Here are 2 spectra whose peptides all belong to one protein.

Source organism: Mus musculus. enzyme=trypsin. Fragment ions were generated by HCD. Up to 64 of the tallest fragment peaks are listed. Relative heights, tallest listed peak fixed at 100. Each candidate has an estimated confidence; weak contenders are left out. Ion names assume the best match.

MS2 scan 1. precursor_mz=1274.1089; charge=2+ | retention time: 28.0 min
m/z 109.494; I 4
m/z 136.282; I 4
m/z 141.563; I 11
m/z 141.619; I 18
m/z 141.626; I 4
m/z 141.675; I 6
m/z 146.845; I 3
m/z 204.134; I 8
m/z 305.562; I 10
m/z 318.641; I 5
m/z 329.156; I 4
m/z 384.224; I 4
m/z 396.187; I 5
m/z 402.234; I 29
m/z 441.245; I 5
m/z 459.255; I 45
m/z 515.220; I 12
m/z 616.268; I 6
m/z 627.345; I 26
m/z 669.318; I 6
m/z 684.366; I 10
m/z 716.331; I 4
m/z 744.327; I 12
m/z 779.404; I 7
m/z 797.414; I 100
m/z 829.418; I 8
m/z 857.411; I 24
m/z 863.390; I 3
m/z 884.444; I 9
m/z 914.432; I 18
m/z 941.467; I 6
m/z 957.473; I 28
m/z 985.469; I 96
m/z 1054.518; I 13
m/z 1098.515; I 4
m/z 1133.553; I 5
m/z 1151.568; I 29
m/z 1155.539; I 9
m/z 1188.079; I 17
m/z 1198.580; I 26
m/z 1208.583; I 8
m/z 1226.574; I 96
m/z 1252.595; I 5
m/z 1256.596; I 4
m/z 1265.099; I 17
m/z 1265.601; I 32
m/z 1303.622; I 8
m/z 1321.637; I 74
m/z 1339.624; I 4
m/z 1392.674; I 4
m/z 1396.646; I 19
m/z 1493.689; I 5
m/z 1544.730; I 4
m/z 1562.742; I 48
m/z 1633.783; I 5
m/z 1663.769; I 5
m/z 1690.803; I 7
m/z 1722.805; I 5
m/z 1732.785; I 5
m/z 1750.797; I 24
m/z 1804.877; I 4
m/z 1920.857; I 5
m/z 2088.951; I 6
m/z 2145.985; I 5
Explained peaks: 204.134 = y2+ +GK | 402.234 = y4+ +PT | 459.255 = y5+ +G | 627.345 = y7+ +PA | 684.366 = y8+ +G | 797.414 = y9+ +P[Oxidation] | 884.444 = y10+ +S | 941.467 = y11+ +G | 1054.518 = y12+ +P[Oxidation] | 1151.568 = y13+ +P | 1208.583 = y14+ +G | 1321.637 = y15+ +P[Oxidation] | 1392.674 = y16+ +A | 1562.742 = y18+ +P[Oxidation]G | 1633.783 = y19+ +A | 1690.803 = y20+ +G | 1188.079 = y27++ | 329.156 = b3+ +GDR | 515.220 = b5+ +GE | 616.268 = b6+ +T | 744.327 = b8+ +GA | 857.411 = b9+ +L | 914.432 = b10+ +G | 985.469 = b11+ +A | 1098.515 = b12+ +P[Oxidation] | 1155.539 = b13+ +G | 1226.574 = b14+ +A | 1339.624 = b15+ +P[Oxidation] | 1396.646 = b16+ +G | 1493.689 = b17+ +P | 1663.769 = b19+ +P[Oxidation]G | 1750.797 = b20+ +S | 1920.857 = b22+ +P[Oxidation]G | 2088.951 = b24+ +PA | 2145.985 = b25+ +G | 384.224 = y4-H2O+ | 441.245 = y5-H2O+ | 779.404 = y9-H2O+ | 1133.553 = y13-H2O+ | 1303.622 = y15-H2O+ | 1544.730 = y18-H2O+ | 957.473 = y23-H2O++ | 1732.785 = b20-H2O+ | 716.331 = a8+ | 829.418 = a9+ | 1198.580 = a14+ | 1722.805 = a20+ | 1265.099 = p-H2O++ | 1265.601 = p-NH3++ | 396.187 = P[Oxidation]GPAG internal
Call: GDRGETGALGAP[Oxidation]GAP[Oxidation]GPP[Oxidation]GSP[Oxidation]GPAGPTGK (prob. 90%)

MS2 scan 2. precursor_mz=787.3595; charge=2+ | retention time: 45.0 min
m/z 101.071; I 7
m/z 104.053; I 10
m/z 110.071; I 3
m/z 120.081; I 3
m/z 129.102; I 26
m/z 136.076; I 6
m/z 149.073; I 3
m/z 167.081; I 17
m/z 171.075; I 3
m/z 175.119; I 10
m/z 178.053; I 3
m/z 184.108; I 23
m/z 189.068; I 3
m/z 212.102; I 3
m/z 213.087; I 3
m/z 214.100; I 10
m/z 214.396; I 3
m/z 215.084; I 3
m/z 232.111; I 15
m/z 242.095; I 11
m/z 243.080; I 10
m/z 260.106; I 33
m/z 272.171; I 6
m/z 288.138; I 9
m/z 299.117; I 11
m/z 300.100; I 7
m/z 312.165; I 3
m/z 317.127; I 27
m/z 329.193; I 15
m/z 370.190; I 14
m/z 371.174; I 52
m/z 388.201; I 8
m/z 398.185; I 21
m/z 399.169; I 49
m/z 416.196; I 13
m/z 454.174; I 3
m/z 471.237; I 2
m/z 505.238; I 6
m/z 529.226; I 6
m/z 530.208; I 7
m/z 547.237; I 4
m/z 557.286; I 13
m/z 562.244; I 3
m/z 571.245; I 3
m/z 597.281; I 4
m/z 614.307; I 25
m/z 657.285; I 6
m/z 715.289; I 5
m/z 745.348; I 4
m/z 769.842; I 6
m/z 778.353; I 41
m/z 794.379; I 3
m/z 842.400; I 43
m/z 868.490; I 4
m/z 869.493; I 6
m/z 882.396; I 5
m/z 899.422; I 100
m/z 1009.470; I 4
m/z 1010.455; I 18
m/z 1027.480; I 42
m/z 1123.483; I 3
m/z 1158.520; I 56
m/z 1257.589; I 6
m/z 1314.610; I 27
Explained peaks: 175.119 = y1+ +R | 272.171 = y2+ +P | 329.193 = y3+ +G | 557.286 = y5+ +PM | 614.307 = y6+ +G | 745.348 = y7+ +M | 842.400 = y8+ +P | 899.422 = y9+ +G | 1027.480 = y10+ +Q | 1158.520 = y11+ +M | 1257.589 = y12+ +V | 1314.610 = y13+ +G | 260.106 = b2+ +QM | 317.127 = b3+ +G | 416.196 = b4+ +V | 547.237 = b5+ +M | 312.165 = y3-NH3+ | 597.281 = y6-NH3+ | 882.396 = y9-NH3+ | 1010.455 = y10-NH3+ | 242.095 = b2-H2O+ | 243.080 = b2-NH3+ | 299.117 = b3-H2O+ | 300.100 = b3-NH3+ | 398.185 = b4-H2O+ | 399.169 = b4-NH3+ | 529.226 = b5-H2O+ | 530.208 = b5-NH3+ | 657.285 = b6-H2O+ | 715.289 = b7-NH3+ | 101.071 = a1+ | 232.111 = a2+ | 388.201 = a4+ | 778.353 = p-H2O++ | 189.068 = MG internal | 288.138 = MGV internal | 571.245 = PMGPMG internal | 104.053 = imm(M)
Call: QMGVMQGPMGPMGPR (prob. 99%)

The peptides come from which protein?
Collagen alpha-1(II) chain (Col2a1, P28481).

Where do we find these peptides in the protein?
QMGVMQGPMGPMGPR (195-209), GDRGETGALGAPGAPGPPGSPGPAGPTGK (1056-1084).

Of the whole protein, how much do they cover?
The covered part amounts to 44 of 1487 residues (3%).